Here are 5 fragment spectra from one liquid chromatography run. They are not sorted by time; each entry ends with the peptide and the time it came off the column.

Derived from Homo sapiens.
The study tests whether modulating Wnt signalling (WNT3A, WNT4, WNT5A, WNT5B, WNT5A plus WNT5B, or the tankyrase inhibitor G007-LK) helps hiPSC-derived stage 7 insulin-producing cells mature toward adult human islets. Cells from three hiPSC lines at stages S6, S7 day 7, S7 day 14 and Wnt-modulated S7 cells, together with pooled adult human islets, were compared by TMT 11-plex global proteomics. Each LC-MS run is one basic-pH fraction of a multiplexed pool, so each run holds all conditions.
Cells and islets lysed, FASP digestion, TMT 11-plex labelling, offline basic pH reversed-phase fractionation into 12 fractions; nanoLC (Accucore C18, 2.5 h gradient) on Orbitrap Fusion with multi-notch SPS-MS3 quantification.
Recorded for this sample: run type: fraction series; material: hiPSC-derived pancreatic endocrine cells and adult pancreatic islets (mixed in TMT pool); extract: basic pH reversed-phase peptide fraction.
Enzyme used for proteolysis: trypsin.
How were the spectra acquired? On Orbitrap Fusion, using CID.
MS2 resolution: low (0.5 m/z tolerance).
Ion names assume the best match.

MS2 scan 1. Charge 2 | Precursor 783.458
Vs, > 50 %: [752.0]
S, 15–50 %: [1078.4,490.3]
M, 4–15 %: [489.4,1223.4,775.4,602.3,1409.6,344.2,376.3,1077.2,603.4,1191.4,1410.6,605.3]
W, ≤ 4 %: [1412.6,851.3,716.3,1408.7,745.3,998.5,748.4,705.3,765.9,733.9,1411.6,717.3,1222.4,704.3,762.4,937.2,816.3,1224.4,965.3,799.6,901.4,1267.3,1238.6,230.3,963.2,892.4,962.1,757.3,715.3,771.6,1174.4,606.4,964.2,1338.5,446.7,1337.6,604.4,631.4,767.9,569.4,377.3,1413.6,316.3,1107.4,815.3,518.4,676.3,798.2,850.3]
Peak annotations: [(376.3, "y_1 +K[+229.1629]"), (489.4, "y_2 +I"), (344.2, "b_1 +[+229.1629]-N"), (569.4, "b_3 +PQ"), (716.3, "b_4 +F"), (490.3, "y_6-18^2"), (316.3, "a_1"), (775.4, "precursor-17^2"), (377.3, "y_1 M+1")]
Interpretation: [+229.1629]-NPQFVFDIK[+229.1629]
Conf.: 0.99
Recorded at 140.3 min

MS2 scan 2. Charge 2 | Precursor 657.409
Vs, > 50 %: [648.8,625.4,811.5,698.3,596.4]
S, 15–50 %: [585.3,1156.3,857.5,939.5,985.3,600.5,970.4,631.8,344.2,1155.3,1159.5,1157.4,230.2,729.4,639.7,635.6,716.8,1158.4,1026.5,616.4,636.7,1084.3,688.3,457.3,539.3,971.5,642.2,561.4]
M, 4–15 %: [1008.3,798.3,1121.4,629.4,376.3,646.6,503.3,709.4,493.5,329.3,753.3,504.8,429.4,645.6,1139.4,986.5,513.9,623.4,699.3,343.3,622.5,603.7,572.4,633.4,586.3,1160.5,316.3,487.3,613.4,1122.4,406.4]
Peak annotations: [(503.3, "y_4"), (616.4, "y_5 +I"), (729.4, "y_6 +L"), (857.5, "y_7 +Q"), (344.2, "b_1 +[+229.1629]-N"), (457.3, "b_2 +L"), (585.3, "b_3 +Q"), (698.3, "b_4 +L"), (811.5, "b_5 +I"), (939.5, "b_6 +Q"), (1026.5, "b_7 +S"), (316.3, "a_1"), (429.4, "a_2 or y_7^2"), (648.8, "precursor-18^2"), (586.3, "b_3 M+1"), (699.3, "b_4 M+1")]
Interpretation: [+229.1629]-NLQLIQSIR
Conf.: 0.99
Recorded at 100.5 min

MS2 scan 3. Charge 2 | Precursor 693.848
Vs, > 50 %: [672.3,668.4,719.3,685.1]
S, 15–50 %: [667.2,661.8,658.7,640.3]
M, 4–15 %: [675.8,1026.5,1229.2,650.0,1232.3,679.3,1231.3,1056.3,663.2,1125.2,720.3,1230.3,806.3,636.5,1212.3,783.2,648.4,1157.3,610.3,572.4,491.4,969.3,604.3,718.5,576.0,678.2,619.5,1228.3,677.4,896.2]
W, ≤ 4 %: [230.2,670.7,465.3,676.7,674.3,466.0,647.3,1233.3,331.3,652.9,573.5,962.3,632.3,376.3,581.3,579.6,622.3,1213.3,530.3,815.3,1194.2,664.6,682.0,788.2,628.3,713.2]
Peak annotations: [(581.3, "y_5"), (668.4, "y_6 +S"), (783.2, "y_7 +D"), (896.2, "y_8 +L"), (1056.3, "y_9 +C[+57.0215]"), (331.3, "b_1 +[+229.1629]-T"), (604.3, "b_3 +C[+57.0215]L"), (719.3, "b_4 +D"), (806.3, "b_5 +S"), (969.3, "b_6 +Y"), (1026.5, "b_7 +G"), (1125.2, "b_8 +V"), (788.2, "b_5-18"), (685.1, "precursor-18^2"), (720.3, "b_4 M+1")]
Interpretation: [+229.1629]-TC[+57.0215]LDSYGVSR
Conf.: 0.99
Recorded at 44.7 min

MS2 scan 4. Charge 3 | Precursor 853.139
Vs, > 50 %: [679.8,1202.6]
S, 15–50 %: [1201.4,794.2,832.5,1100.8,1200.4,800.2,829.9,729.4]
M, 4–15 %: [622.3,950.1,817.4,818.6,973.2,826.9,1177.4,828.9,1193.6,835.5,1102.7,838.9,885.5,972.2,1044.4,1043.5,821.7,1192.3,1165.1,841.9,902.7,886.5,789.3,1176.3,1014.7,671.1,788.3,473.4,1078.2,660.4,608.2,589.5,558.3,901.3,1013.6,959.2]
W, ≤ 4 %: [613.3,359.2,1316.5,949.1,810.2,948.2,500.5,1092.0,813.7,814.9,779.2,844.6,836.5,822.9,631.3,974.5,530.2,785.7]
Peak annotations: [(660.4, "y_5"), (788.3, "y_6 +Q"), (1043.5, "y_16^2"), (359.2, "b_1 +[+229.1629]-E"), (622.3, "b_7^2"), (679.8, "b_8^2 +D"), (729.4, "b_9^2 +V"), (828.9, "b_11^2 +EA"), (885.5, "b_12^2 +L"), (1013.6, "b_14^2 +QQ"), (1192.3, "b_17^2 +QQT")]
Interpretation: [+229.1629]-ELGLK[+229.1629]NEDVEALQQQQTR
Conf.: 0.99
Recorded at 90.2 min

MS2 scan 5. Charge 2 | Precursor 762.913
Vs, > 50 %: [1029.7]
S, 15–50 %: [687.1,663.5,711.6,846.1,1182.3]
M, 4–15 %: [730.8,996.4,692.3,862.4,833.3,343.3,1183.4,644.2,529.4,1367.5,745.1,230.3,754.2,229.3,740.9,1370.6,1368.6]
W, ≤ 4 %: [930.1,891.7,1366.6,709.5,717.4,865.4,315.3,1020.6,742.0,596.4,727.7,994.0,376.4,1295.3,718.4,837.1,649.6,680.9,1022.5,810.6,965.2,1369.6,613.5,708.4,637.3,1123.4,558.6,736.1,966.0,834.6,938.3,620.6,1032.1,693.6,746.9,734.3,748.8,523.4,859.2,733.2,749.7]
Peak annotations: [(663.5, "y_6"), (833.3, "y_8 +AV"), (996.4, "y_9 +Y"), (1182.3, "y_10 +W"), (343.3, "b_1 +[+229.1629]-I"), (529.4, "b_2 +W"), (692.3, "b_3 +Y"), (862.4, "b_5 +AV"), (1022.5, "b_6 +C[+57.0215]"), (1123.4, "b_7 +T"), (315.3, "a_1"), (1183.4, "y_10 M+1")]
Interpretation: [+229.1629]-IWYAVC[+57.0215]TIGGR
Conf.: 0.98
Recorded at 134.4 min